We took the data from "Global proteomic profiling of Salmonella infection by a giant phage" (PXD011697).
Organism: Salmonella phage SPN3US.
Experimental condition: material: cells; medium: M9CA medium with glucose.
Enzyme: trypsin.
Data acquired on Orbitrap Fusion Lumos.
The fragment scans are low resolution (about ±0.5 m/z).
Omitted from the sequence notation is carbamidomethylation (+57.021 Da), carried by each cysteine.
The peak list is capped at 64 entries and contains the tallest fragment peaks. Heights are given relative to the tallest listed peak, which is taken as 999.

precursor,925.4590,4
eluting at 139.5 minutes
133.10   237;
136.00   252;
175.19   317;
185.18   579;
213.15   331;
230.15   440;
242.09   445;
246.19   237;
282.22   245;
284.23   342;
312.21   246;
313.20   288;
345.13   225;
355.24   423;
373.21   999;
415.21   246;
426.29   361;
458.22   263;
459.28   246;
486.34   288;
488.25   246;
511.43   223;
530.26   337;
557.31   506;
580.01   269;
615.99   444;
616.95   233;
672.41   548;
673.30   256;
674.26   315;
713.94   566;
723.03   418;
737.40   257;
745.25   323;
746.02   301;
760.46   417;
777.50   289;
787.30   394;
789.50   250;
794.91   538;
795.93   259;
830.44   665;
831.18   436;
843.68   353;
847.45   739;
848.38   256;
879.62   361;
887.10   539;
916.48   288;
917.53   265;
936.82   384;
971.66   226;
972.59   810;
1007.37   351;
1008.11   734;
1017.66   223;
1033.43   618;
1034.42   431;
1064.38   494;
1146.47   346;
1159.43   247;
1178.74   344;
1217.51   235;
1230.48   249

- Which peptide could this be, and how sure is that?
  1. VLCLADDEQDALTQLAAVLAVGSQALWSDDAFHR (99%)

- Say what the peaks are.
  373.21: b3
847.45: y7
1033.43: y8
185.18: a2
887.10: y16(2+)
794.91: y14(2+)
557.31: b5
1064.38: y20(2+)
230.15: y3(2+)
1034.42: y8 isotope
355.24: b3-H2O
760.46: y6
787.30: b7
936.82: y17(2+)
1007.37: y19(2+)
1146.47: y9
1178.74: y22(2+)
530.26: y4
213.15: b2
175.19: y1
486.34: b4
916.48: b8
458.22: a4
848.38: y7 isotope
1230.48: b11
1159.43: b10
312.21: y2
1217.51: y10
345.13: a3

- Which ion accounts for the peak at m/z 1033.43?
  m/z 1033.43 corresponds to y8, i.e. the last 8 residues (WSDDAFHR), charge 1+.

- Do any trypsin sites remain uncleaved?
  None.

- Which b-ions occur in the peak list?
  b2, b3, b4, b5, b7, b8, b10 and b11.

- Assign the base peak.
  m/z 373.21: b3, the first 3 residues (VLC), charge 1+.